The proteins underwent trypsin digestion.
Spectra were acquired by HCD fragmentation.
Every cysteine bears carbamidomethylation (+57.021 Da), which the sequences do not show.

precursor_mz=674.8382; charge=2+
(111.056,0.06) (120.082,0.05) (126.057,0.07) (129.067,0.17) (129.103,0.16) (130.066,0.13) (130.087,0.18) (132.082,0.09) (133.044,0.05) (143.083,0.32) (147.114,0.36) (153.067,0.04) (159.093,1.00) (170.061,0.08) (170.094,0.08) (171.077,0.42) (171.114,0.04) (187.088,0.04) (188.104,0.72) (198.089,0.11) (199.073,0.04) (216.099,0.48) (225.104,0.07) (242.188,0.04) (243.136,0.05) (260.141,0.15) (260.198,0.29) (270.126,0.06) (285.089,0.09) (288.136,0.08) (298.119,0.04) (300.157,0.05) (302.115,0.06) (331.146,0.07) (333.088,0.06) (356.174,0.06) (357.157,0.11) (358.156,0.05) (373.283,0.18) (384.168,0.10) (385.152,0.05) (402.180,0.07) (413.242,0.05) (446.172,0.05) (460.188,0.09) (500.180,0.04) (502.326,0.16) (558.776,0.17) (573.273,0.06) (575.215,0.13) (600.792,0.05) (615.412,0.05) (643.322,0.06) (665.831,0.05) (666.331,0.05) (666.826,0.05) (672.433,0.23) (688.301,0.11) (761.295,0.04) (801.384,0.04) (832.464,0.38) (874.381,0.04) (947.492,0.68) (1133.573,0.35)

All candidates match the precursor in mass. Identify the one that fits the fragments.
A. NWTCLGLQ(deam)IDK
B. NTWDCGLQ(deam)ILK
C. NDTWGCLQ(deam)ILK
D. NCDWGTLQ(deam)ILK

B, namely NTWDCGLQ(deam)ILK.

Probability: 0.99
Ions assigned: 159.09: imm(W), 188.10: a2, 947.49: y8, 216.10: b2, 832.46: y7, 147.11: y1, 1133.57: y9, 260.20: y2, 672.43: y6, 373.28: y3, 130.09: y1-NH3, 558.78: y9-NH3++, 502.33: y4, 129.10: y1-H2O, 260.14: int. TW-CO, 198.09: b2-H2O, 384.17: b3-H2O, 460.19: int. CGLQ(deam), 288.14: int. TW, 331.15: int. CGL, 402.18: b3, 302.12: int. WD, 270.13: int. TW-H2O, 333.09: int. DCG, 300.16: int. GLQ(deam), 446.17: int. DCGL, 385.15: b3-NH3, 666.33: prec-H2O++ 13C, 243.14: int. LQ(deam), 133.04: imm(C(cam)), 413.24: int. GLQ(deam)I, 615.41: y5, 665.83: prec-H2O++, 500.18: b4-NH3, 242.19: y2-H2O, 199.07: b2-NH3, 171.11: int. GL